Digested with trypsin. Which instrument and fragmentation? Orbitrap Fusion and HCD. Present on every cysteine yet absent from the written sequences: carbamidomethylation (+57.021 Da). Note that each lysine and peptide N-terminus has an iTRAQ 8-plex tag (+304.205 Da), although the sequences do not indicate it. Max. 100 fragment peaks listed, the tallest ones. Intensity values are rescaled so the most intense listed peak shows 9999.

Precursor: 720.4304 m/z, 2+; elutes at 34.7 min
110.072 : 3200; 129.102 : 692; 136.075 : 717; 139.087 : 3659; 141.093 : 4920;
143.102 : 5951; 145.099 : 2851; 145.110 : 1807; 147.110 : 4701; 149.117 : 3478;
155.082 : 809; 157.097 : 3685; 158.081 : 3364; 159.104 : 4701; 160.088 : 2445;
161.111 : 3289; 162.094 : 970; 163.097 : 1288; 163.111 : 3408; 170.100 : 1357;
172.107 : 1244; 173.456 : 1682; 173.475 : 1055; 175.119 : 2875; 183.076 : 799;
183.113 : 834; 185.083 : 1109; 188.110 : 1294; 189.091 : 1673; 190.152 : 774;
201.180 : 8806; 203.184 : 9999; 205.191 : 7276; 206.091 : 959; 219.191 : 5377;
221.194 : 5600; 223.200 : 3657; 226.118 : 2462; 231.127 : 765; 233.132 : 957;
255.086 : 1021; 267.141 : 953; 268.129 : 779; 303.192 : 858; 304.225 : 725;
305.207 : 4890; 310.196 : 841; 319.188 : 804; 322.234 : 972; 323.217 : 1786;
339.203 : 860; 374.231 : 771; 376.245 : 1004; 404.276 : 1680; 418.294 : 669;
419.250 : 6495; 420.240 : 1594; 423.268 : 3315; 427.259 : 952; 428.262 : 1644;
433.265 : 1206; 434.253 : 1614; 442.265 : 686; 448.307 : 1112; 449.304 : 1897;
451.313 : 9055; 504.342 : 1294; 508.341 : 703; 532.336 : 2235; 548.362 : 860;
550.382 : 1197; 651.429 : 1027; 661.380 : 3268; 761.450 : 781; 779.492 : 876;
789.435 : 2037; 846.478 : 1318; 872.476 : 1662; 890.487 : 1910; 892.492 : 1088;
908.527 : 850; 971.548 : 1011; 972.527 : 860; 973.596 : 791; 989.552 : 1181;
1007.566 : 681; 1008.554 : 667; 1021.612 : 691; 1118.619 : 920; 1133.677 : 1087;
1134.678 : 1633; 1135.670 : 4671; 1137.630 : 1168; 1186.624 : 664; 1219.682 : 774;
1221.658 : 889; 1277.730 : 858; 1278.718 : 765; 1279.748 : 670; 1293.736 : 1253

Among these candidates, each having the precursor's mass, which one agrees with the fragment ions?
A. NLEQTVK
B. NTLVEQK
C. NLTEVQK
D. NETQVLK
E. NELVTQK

Pick A, NLEQTVK. b and y ions with a match: 12 for A, 4 for B, 6 for C, 4 for D and 6 for E.

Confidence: 0.99
Matched peaks:
  419.250 b1
  451.313 y1
  504.342 a2
  532.336 b2
  550.382 y2
  651.429 y3
  661.380 b3
  779.492 y4
  789.435 b4
  872.476 b5-H2O
  890.487 b5
  908.527 y5
  971.548 b6-H2O
  972.527 b6-NH3
  989.552 b6
  1021.612 y6